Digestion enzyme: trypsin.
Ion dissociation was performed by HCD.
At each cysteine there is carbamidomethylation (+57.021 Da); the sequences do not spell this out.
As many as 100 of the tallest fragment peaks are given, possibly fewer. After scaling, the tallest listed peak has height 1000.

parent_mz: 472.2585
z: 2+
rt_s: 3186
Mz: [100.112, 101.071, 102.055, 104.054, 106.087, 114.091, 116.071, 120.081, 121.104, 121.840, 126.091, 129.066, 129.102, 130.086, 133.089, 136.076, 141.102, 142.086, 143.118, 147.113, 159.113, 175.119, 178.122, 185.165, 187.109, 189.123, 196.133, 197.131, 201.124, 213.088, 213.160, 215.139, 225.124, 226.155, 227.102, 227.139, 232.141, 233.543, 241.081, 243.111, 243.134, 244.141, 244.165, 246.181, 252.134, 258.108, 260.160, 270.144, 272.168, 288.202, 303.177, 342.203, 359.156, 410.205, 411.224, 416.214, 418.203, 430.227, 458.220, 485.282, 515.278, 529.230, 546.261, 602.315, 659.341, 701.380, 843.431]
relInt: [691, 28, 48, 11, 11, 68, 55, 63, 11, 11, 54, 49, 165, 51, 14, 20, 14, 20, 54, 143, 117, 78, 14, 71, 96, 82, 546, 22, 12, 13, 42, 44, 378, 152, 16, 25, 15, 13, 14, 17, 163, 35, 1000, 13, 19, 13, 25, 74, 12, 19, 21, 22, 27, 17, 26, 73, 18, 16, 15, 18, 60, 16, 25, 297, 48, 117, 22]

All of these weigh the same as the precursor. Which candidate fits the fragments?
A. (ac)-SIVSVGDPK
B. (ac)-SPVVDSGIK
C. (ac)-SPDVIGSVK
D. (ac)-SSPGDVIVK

A; (ac)-SIVSVGDPK. Series b and y, matched ions: 8 for A, 2 for B, 3 for C and 2 for D.

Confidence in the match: 99%
Labelled peaks: y2 244.165; b2-H2O 225.124; y6 602.315; y1-H2O 129.102; b2 243.134; y2-H2O 226.155; y1 147.113; y7 701.380; internal VS-CO 159.113; internal VS 187.109; y4 416.214; internal IV-CO 185.165; y5 515.278; y1-NH3 130.086; a1 102.055; a2 215.139; internal IV 213.160; internal SVGD 359.156; b4-H2O 411.224; y2-NH3 227.139; b3 342.203; internal DP 213.088